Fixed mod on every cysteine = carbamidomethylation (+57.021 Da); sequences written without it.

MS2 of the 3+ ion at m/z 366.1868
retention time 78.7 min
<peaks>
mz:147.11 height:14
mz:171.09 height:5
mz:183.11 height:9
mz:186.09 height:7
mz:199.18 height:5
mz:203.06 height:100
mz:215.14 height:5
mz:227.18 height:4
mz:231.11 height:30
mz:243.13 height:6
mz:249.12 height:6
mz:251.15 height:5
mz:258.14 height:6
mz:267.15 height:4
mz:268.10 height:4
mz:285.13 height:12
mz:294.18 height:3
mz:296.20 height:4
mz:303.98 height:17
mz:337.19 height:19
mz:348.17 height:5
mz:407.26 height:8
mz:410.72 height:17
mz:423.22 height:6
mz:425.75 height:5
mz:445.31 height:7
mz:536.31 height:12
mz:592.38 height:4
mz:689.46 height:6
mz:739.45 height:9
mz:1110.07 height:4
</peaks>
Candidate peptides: {"EFFHLFEK": 0.99}
Modifications: none; Elemental formula: C55H73N11O13; Calculated mass: 1095.5389 Da; Precursor error: -0.3 ppm; Intensity explained: 23%; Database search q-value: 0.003; Stretches of unproven order: E1-F2, F6-E7
Assigned peaks: y5++ = 337.19 | y6++ = 410.72 | y1 = 147.11 | y4 = 536.31 | y3 = 423.22 | y2-H2O = 258.14 | a2 = 249.12

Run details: This one is from Bos taurus. Sample details: material: testes parenchyma. Protease used: trypsin. Fragmentation: HCD; instrument: Q Exactive.